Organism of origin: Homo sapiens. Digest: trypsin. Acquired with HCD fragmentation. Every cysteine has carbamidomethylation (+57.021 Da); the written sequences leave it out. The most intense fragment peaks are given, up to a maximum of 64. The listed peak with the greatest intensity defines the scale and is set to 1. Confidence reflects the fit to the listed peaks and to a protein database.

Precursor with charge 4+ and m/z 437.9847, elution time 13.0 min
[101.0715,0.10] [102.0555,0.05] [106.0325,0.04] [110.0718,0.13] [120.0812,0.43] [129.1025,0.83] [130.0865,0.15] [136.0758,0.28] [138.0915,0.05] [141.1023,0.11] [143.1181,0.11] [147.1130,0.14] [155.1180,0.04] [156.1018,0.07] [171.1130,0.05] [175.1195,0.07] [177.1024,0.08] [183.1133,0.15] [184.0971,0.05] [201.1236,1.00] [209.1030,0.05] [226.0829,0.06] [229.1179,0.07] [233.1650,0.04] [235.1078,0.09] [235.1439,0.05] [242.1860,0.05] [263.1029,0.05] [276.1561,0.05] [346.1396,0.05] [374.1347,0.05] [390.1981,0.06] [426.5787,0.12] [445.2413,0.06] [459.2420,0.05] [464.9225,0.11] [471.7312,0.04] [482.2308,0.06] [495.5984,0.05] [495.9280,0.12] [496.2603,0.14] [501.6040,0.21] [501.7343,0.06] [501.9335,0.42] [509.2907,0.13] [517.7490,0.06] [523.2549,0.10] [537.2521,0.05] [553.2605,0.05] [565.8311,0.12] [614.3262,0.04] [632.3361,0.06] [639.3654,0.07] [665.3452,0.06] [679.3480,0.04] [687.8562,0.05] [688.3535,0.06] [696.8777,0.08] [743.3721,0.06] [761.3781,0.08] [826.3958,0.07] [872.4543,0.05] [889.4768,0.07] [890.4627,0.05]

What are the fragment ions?
147.1130 (y1 +K) | 276.1561 (y2 +E) | 390.1981 (y3 +N) | 632.3361 (y5 +NK) | 761.3781 (y6 +E) | 889.4768 (y7 +K) | 445.2413 (y7++) | 509.2907 (y8++ +K) | 565.8311 (y9++ +L) | 639.3654 (y10++ +F) | 426.5787 (y10+++) | 696.8777 (y11++ +N(+0.98)) | 464.9225 (y11+++) | 229.1179 (b2 +DL) | 129.1025 (y1-H2O) | 130.0865 (y1-NH3) | 614.3262 (y5-H2O) | 743.3721 (y6-H2O) | 872.4543 (y7-NH3) | 201.1236 (a2) | 235.1078 (int. N(+0.98)F-CO) | 242.1860 (int. LK) | 263.1029 (int. N(+0.98)F) | 101.0715 (imm. Q) | 102.0555 (imm. E) | 120.0812 (imm. F)

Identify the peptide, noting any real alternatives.
1) DLQN(+0.98)FLKKENKNEK (prob. 90%)
2) DLQ(+0.98)NFLKKENKNEK (prob. 10%)
Positional isomers that this scan does not fully resolve.